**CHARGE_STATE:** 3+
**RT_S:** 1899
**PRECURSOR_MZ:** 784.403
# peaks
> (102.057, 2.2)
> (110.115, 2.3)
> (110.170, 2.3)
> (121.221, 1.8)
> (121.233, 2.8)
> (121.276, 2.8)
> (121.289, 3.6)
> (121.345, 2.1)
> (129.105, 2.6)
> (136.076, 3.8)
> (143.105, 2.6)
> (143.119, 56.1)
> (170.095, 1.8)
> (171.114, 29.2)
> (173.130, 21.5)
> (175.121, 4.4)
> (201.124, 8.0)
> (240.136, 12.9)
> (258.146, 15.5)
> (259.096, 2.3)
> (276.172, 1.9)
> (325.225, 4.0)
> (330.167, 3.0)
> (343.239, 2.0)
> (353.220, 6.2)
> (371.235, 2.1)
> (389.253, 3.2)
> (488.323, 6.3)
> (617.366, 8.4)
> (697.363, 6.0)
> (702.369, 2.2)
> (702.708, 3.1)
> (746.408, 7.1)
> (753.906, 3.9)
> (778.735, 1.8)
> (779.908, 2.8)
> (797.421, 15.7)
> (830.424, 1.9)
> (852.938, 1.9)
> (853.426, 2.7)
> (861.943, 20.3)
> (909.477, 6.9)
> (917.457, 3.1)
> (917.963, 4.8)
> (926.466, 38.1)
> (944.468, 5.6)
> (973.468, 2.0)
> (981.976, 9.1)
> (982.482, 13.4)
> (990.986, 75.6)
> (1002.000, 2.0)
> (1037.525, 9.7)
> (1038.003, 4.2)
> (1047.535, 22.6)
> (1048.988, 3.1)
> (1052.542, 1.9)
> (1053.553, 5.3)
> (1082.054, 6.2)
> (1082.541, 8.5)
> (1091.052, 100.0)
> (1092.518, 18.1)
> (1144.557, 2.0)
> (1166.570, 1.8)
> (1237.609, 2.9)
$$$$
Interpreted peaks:
ion	m/z
y1 +R	175.121
y2 +T	276.172
y3 +L	389.253
y4 +V	488.323
y5 +E	617.366
y6 +E	746.408
y7 +Y	909.477
y8 +Q	1037.525
y9 +E	1166.570
y10 +A	1237.609
y11(2+) +R	697.363
y12(2+) +L	753.906
y13(2+) +S	797.421
y14(2+) +E	861.943
y15(2+) +E	926.466
y16(2+) +E	990.986
y17(2+) +I	1047.535
y18(2+) +S	1091.052
b2 +AV	171.114
b3 +S	258.146
b4 +I	371.235
b17(2+)	981.976
y14-18(2+)	852.938
y14-17(2+)	853.426
y15-18(2+)	917.457
y15-17(2+)	917.963
y16-17(2+)	982.482
y18-18(2+)	1082.054
y18-17(2+)	1082.541
b3-18	240.136
b4-18	353.220
b17-17(2+)	973.468
a2	143.119
a4	343.239
parent-17(3+)	778.735
SI-28 internal	173.130
SI internal	201.124
EE internal	259.096
SIE internal	330.167
imm. E	102.057
imm. Y	136.076
Suggested sequence: AVSIEEESLRAEQYEEVLTR
Conf.: 99%
Mods: none
Calculated monoisotopic mass: 2350.1652 Da
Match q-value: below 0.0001
Protein match: Coenzyme PQQ synthesis protein E (DEACI_2421, A0A8S0VXB5)
Position in protein: 181-200
Species: Acididesulfobacillus acetoxydans
Neutral mass: 2350.187 Da
Order not shown by the fragments: A1-V2

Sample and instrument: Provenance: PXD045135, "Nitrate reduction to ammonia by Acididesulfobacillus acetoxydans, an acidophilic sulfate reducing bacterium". Sample from Acididesulfobacillus acetoxydans. Experimental condition: strain: DSM 29876; material: cells; medium: anoxic basal medium with glycerol and yeast extract; time: mid-exponential phase; treatment: nitrate as electron acceptor (20 mM nitrate). Protease: trypsin. MS/MS on Orbitrap Exploris 480, fragmentation by HCD.